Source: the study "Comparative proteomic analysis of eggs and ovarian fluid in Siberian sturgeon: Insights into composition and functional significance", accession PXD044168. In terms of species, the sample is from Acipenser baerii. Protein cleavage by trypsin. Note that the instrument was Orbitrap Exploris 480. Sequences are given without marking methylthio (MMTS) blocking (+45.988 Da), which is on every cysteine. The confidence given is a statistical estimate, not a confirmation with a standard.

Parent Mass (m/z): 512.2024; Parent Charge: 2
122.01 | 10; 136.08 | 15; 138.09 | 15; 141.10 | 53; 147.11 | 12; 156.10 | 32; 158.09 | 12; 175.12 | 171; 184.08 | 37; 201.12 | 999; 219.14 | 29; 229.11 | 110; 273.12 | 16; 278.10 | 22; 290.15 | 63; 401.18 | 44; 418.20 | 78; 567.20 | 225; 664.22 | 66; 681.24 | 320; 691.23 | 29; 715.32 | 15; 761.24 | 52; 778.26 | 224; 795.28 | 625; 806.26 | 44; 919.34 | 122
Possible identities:
- DLNNCQDR (confident, 99%)
Modified residues: only the fixed ones; Elemental formula: C37H62N14O16S2; Theoretical neutral mass: 1022.3910 Da; Explained intensity: 83%; Source protein: Guanylate cyclase (EOD39_8564, A0A662YZ26); Position in protein: 1465-1472; Precursor neutral mass: 1022.390 Da; Residues the ladder does not order: D1-L2
Peak labels: 175.12 = y1, 290.15 = y2, 418.20 = y3, 567.20 = y4, 681.24 = y5, 795.28 = y6, 158.09 = y1-NH3, 273.12 = y2-NH3, 401.18 = y3-NH3, 664.22 = y5-NH3, 778.26 = y6-NH3, 201.12 = a2